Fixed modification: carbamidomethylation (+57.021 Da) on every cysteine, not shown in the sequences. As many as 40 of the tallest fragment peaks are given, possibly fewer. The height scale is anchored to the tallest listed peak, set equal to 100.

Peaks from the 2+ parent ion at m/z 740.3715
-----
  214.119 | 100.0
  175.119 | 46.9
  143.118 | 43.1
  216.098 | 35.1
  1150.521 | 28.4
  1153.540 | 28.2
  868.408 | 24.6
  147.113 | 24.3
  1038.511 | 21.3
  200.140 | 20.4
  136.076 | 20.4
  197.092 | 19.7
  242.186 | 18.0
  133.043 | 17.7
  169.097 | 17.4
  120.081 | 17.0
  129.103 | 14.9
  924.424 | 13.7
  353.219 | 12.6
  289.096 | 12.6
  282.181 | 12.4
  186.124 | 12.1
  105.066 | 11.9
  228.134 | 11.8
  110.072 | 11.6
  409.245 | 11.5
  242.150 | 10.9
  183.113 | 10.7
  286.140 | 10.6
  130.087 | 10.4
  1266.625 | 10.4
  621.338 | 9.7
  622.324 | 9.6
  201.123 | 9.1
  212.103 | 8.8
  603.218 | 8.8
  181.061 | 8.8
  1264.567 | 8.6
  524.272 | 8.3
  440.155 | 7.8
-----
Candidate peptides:
  VNIDGIESQDYVK | 0.99
Mods: none; Mass error: +2.1 ppm; Bonds covered: 7 of 12; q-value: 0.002; Source protein: Transcription initiation factor TFIID subunit 5 (CELE_K09E9.3, A0A5E4LZ74); Species: Caenorhabditis elegans; Order not shown by the fragments: V1-N2, G5-I6, E7-Q9, Y11-V12
Interpreted peaks:
y_1-H2O: 129.10
y_1-NH3: 130.09
imm(Y): 136.08
y_1: 147.11
a_2: 186.12
b_2-NH3: 197.09
b_2: 214.12
internal IDG: 286.14
y_3: 409.25
y_4: 524.27
y_7: 868.41
y_9: 1038.51
y_10: 1153.54
y_11: 1266.63

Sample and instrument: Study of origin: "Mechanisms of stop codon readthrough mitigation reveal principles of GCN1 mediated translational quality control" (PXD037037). Organisms in this study: Caenorhabditis elegans and Homo sapiens. Digest: trypsin. Acquired on Q Exactive HF with HCD.